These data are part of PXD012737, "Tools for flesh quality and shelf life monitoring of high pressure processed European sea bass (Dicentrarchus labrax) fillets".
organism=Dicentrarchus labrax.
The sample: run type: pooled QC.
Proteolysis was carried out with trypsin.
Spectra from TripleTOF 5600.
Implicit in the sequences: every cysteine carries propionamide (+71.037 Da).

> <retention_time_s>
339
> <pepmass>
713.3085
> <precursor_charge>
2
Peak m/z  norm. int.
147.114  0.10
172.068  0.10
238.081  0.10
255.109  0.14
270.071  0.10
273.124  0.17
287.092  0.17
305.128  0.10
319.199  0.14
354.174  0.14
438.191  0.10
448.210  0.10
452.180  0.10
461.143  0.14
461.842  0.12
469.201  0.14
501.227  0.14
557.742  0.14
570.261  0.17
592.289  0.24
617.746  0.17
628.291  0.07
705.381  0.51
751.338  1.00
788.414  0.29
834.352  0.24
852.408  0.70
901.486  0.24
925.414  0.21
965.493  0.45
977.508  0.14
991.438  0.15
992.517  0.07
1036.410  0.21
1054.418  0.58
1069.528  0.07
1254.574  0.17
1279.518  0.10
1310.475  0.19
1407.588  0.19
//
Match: GNTVECPGCFEK
Chance of being right: 0.99
PTMs: only the fixed ones; Formula: C59H92N16O21S2; Theoretical neutral mass: 1424.6064 Da; Precursor error: -2.8 ppm; Explained intensity: 34%; Bond coverage: 6 of 11; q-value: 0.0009; Protein: Ig-like domain-containing protein (A0A8C4IS96); Neutral mass: 1424.602 Da
Fragment matches:
- 147.114: y1
- 751.338: y6
- 1054.418: y8
- 1254.574: y10
- 172.068: b2
- 273.124: b3
- 501.227: b5
- 1279.518: b11
- 1036.410: y8-H2O
- 255.109: b3-H2O
- 354.174: b4-H2O